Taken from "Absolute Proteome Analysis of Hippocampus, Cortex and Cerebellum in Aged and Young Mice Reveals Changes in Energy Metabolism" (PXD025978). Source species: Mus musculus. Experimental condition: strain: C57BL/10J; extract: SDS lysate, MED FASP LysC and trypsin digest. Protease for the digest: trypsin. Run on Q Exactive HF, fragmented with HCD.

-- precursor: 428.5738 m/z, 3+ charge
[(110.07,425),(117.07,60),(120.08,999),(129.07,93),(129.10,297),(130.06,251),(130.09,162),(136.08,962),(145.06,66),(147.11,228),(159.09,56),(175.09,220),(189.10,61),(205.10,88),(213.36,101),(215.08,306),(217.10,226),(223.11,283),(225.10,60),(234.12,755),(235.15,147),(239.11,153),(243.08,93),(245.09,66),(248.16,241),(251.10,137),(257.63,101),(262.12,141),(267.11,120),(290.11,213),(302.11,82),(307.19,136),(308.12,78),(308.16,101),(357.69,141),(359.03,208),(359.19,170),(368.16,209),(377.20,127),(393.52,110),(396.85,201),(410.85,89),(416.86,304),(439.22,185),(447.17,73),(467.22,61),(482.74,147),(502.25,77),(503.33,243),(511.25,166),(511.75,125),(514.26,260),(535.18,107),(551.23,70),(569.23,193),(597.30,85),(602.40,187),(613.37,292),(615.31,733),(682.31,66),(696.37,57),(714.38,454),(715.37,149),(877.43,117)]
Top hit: HSQTDLVSRLK
P(correct): 90%
Backbone bonds with an ion: 5 of 10 | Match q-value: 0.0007
Fragment assignments:
[(110.07,425) (Imm-H),(117.07,60) (unknown),(120.08,999) (unknown),(129.07,93) (unknown),(129.10,297) (y1-H2O),(130.06,251) (unknown),(130.09,162) (y1-NH3),(136.08,962) (unknown),(145.06,66) (unknown),(147.11,228) (y1),(159.09,56) (unknown),(175.09,220) (unknown),(189.10,61) (unknown),(205.10,88) (unknown),(213.36,101) (unknown),(215.08,306) (unknown),(217.10,226) (unknown),(223.11,283) (unknown),(225.10,60) (b2),(234.12,755) (unknown),(235.15,147) (unknown),(239.11,153) (unknown),(243.08,93) (unknown),(245.09,66) (unknown),(248.16,241) (unknown),(251.10,137) (unknown),(257.63,101) (unknown),(262.12,141) (unknown),(267.11,120) (unknown),(290.11,213) (unknown),(302.11,82) (unknown),(307.19,136) (unknown),(308.12,78) (unknown),(308.16,101) (unknown),(357.69,141) (unknown),(359.03,208) (unknown),(359.19,170) (unknown),(368.16,209) (unknown),(377.20,127) (unknown),(393.52,110) (unknown),(396.85,201) (unknown),(410.85,89) (unknown),(416.86,304) (unknown),(439.22,185) (unknown),(447.17,73) (unknown),(467.22,61) (unknown),(482.74,147) (unknown),(502.25,77) (unknown),(503.33,243) (y4),(511.25,166) (unknown),(511.75,125) (unknown),(514.26,260) (unknown),(535.18,107) (unknown),(551.23,70) (b5-H2O),(569.23,193) (b5),(597.30,85) (unknown),(602.40,187) (y5),(613.37,292) (unknown),(615.31,733) (unknown),(682.31,66) (b6),(696.37,57) (unknown),(714.38,454) (unknown),(715.37,149) (unknown),(877.43,117) (unknown)]
Probable second peptide in the scan: NFGSYVTHETK, charge 3, m/z 428.21; its peaks: y2 (248.16), b2 (262.12), y3 (377.20), y4 (514.26), y5 (615.31), y6 (714.38)